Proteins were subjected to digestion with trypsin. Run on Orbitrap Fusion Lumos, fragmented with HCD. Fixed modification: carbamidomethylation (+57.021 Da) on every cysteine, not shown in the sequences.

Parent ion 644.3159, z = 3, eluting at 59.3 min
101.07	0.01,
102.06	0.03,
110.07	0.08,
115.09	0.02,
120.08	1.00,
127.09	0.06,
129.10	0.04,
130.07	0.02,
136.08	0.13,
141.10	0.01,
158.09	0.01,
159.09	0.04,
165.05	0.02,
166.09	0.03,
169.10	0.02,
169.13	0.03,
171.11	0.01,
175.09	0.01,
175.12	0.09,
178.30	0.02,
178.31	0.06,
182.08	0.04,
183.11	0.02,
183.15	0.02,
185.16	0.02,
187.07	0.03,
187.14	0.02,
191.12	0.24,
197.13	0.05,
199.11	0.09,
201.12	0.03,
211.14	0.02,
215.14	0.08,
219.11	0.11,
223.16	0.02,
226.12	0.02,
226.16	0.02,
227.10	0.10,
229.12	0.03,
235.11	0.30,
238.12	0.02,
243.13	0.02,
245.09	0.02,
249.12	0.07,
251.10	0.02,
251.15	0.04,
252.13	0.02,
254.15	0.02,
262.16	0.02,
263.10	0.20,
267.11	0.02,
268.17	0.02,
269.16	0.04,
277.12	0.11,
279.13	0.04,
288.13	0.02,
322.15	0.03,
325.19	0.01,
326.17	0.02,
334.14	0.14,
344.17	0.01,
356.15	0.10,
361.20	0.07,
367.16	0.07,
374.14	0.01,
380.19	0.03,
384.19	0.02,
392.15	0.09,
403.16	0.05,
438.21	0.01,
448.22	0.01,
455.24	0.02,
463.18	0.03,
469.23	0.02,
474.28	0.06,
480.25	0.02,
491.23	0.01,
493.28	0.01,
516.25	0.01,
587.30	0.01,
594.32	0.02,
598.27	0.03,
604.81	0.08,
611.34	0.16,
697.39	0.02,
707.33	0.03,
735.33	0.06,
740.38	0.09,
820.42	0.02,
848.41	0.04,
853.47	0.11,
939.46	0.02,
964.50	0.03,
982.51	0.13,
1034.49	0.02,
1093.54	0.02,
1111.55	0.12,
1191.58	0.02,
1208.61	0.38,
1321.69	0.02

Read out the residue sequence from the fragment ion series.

Precursor (3+) at m/z 644.3159: neutral mass 1929.926 Da.

y series read C-terminus first; origin at water plus a proton (19.018):
y1 175.12: +156.10 = R
y2 361.20: +186.08 = W
y3 474.28: +113.08 = L/I
y4 611.34: +137.06 = H
y5 740.38: +129.04 = E
y6 853.47: +113.09 = L/I
y7 982.51: +129.04 = E
y8 1111.55: +129.04 = E
y9 1208.61: +97.06 = P
y10 1321.69: +113.08 = L/I
Delta (MH+ - last y): 609.24 = a stretch of undetermined residues

b series, read from the N-terminus, beginning at a proton (1.007):
b2 219.11: +218.10 = possibly A + F (order not shown)
b3 334.14: +115.03 = D

b 334.14 plus y 1321.69 differs from the neutral mass plus two protons by 276.11 = possibly E + F (order not shown)

Together the steps give [218.10]D[276.11]LPEELEHLWR, with each open stretch written as its mass. Read L as L or I.

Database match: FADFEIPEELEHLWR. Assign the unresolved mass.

218.10: FA, 218.106 by calculation
276.11: FE, 276.111 by calculation
Total: 1929.926 Da calculated, 1929.926 Da from the precursor.

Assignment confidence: 99%
Assigned peaks:
120.08 immonium F
1208.61 y9
235.11 int(DF-CO)
191.12 a2
263.10 int(DF)
611.34 y4
334.14 b3
982.51 y7
1111.55 y8
219.11 b2
277.12 int(FE)
853.47 y6
227.10 int(PE)
356.15 int(PEE)
175.12 y1
740.38 y5
392.15 int(DFE)
199.11 int(PE-CO)
604.81 y9 2+
215.14 int(EI-CO)
110.07 immonium H
249.12 int(FE-CO)
361.20 y2
474.28 y3
735.33 int(PEELEH)
159.09 immonium W
251.15 int(HL)
380.19 int(LEH)
102.06 immonium E
463.18 int(ADFE)
964.50 y7-H2O
598.27 int(PEELE)
187.07 int(AD)
1191.58 y9-NH3
469.23 int(EIPE)
594.32 y4-NH3
243.13 int(EI)
1093.54 y8-H2O
183.15 int(IP-CO)
211.14 int(IP)
1321.69 y10
223.16 int(HL-CO)
267.11 int(EH)
374.14 int(DFE-H2O)
344.17 y2-NH3
158.09 y1-NH3
493.28 int(LEHL)